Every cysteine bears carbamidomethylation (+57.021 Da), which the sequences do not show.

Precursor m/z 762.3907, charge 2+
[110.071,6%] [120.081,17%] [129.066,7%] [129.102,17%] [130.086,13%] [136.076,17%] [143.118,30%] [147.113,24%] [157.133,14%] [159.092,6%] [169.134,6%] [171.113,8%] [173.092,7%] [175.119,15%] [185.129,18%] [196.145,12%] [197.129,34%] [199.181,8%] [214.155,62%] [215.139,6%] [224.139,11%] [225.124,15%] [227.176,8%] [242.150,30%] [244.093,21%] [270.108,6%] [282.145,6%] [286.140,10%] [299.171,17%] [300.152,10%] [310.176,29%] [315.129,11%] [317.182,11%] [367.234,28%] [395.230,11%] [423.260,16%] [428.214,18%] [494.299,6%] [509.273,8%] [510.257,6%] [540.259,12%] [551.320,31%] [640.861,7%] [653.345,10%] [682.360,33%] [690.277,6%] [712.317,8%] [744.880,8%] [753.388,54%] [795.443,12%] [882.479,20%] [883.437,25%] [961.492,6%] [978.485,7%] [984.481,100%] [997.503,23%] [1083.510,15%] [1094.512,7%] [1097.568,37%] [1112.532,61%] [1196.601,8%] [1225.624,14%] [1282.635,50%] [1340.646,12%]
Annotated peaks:
147.113  y(1)
310.176  y(2)
423.260  y(3)
494.299  y(4)
551.320  y(5)
682.360  y(6)
795.443  y(7)
882.479  y(8)
997.503  y(9)
1112.532  y(10)
1225.624  y(11)
1282.635  y(12)
242.150  b(2)
299.171  b(3)
129.102  y(1)-H2O
130.086  y(1)-NH3
1094.512  y(10)-H2O
224.139  b(2)-H2O
225.124  b(2)-NH3
282.145  b(3)-NH3
395.230  b(4)-NH3
509.273  b(5)-H2O
510.257  b(5)-NH3
712.317  b(7)-NH3
1083.510  b(11)-H2O
1196.601  b(12)-H2O
214.155  a(2)
753.388  precursor-H2O 2+
129.066  int GA
143.118  int LG-CO
171.113  int LG
286.140  int GID
136.076  imm Y
Call: QLGIDDSIMGALYK (confidence 99%)
Mods: none | Elemental formula: C67H110N16O22S | Precursor error: -2.2 ppm | Bonds covered: 12 of 13 | Precursor neutral mass: 1522.767 Da
Another precursor seems to contribute: LADQITETLSFMR, 2+, precursor 762.89. Ions: y(1) 175.119, b(2) 185.129, b(4) 428.214, y(4) 540.259, y(5) 653.345, y(7) 883.437, y(8) 984.481, y(9) 1097.568, y(11) 1340.646

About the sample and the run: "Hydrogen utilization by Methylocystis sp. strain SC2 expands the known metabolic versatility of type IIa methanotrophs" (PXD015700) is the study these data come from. The analysed material came from Methylocystis hydrogenophila. Conditions of this sample: strain: SC2; material: cells. The protease used was trypsin. Measurements were performed with Q Exactive as the instrument.